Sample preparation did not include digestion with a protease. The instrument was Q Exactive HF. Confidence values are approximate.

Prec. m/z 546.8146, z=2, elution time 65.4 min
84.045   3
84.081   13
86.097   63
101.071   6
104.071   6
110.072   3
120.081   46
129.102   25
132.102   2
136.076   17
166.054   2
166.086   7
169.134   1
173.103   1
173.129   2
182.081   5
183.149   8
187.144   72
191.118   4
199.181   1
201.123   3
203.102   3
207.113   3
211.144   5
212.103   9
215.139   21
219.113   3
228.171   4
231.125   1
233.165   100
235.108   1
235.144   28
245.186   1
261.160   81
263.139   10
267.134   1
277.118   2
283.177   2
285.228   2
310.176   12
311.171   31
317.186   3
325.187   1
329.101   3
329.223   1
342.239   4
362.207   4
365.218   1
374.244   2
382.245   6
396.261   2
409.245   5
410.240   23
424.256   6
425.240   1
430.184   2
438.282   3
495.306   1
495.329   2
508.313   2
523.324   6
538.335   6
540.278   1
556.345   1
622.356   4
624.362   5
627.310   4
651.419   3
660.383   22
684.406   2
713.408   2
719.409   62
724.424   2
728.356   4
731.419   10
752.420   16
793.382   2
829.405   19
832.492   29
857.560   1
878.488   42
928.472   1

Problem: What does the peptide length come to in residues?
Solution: It contains 9 residues.

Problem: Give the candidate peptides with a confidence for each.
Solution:
* TIFAPRIQF: probable

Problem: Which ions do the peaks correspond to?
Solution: 84.05 is imm Q-NH3 | 86.10 is imm L/I | 101.07 is imm Q | 120.08 is imm F | 166.09 is y1 | 187.14 is a2 | 215.14 is b2 | 277.12 is y2-NH3 | 362.21 is b3 | 438.28 is APRI internal | 495.31 is PRIQ internal | 660.38 is y5 | 731.42 is y6 | 878.49 is y7
Further peaks fit a co-eluting peptide: FIIPNVVKY, 2+, precursor 546.83. Ions: 182.08 is y1 | 261.16 is b2 | 310.18 is y2 | 374.24 is b3 | 409.25 is y3 | 508.31 is y4 | 622.36 is y5 | 684.41 is b6 | 719.41 is y6 | 832.49 is y7